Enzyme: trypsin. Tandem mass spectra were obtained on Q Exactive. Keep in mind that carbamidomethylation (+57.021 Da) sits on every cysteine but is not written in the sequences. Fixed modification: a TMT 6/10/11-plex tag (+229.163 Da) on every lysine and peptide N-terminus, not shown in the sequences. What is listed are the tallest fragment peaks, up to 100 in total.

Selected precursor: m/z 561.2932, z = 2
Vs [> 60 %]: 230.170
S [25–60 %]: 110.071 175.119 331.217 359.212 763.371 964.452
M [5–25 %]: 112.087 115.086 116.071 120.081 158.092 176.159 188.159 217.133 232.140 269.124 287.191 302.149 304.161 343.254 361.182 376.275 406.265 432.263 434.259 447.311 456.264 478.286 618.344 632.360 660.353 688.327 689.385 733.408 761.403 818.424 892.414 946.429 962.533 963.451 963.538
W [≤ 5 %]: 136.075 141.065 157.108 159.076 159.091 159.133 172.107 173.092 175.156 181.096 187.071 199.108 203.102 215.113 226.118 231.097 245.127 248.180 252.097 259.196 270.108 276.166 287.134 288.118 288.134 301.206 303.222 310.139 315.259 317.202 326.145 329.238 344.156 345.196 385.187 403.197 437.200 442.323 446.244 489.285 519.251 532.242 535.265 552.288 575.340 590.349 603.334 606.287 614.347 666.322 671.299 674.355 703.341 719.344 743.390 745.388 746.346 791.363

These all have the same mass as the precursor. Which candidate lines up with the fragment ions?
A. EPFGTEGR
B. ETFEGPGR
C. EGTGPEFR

Option: A; peptide: EPFGTEGR.

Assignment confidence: 99%
Annotation:
- y1, 175.119
- y2, 232.140
- y3, 361.182
- y5, 519.251
- y6, 666.322
- y7, 763.371
- b1, 359.212
- b2, 456.264
- b3, 603.334
- b4, 660.353
- b5, 761.403
- y1-H2O, 157.108
- y1-NH3, 158.092
- y2-NH3, 215.113
- y3-NH3, 344.156
- y7-NH3, 746.346
- b5-H2O, 743.390
- a1, 331.217
- a3, 575.340
- a4, 632.360
- a5, 733.408
- precursor-H2O++, 552.288
- internal GTE-H2O, 270.108
- internal GTE, 288.118
- internal PFG, 302.149
- internal PFGT, 403.197
- internal PFGTE, 532.242
- imm(R-NH3), 112.087
- imm(F), 120.081
- whole tag, 230.170